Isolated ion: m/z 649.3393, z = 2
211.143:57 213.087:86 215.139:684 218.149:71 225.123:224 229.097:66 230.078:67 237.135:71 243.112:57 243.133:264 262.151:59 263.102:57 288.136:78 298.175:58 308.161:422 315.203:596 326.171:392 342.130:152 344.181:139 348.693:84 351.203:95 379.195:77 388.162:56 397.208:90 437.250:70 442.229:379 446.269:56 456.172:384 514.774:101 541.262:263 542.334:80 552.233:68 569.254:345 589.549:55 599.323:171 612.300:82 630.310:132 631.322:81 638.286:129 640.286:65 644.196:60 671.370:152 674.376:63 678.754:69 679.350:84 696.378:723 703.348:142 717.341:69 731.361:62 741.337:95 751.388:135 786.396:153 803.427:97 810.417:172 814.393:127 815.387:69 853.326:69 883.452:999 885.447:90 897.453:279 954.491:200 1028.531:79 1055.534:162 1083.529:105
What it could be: {"ELTAPDENIPAK": 0.99}
Calculated monoisotopic mass: 1296.6561 Da
Explained intensity: 53%
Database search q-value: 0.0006
Source protein: DNA topoisomerase 1 (TOP1, P11387)
Position in protein: 604-615
Organism: Homo sapiens
Precursor neutral mass: 1296.664 Da
Assignments:
m/z 218.15: y2
m/z 315.20: y3
m/z 542.33: y5
m/z 671.37: y6
m/z 786.40: y7
m/z 883.45: y8
m/z 442.23: y8++
m/z 954.49: y9
m/z 1055.53: y10
m/z 243.13: b2
m/z 344.18: b3
m/z 298.18: y3-NH3
m/z 225.12: b2-H2O
m/z 326.17: b3-H2O
m/z 397.21: b4-H2O
m/z 215.14: a2
m/z 211.14: internal-IP
m/z 213.09: internal-PD
m/z 342.13: internal-PDE
m/z 456.17: internal-PDEN
m/z 569.25: internal-PDENI

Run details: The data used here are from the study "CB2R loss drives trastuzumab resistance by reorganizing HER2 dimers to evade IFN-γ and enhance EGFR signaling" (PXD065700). Sample organism: Homo sapiens. Sample conditions: strain: HEK293T; material: cells; genotype: HER2 overexpression. The digest was prepared with trypsin. MS2 spectra: HCD, acquired on Q Exactive.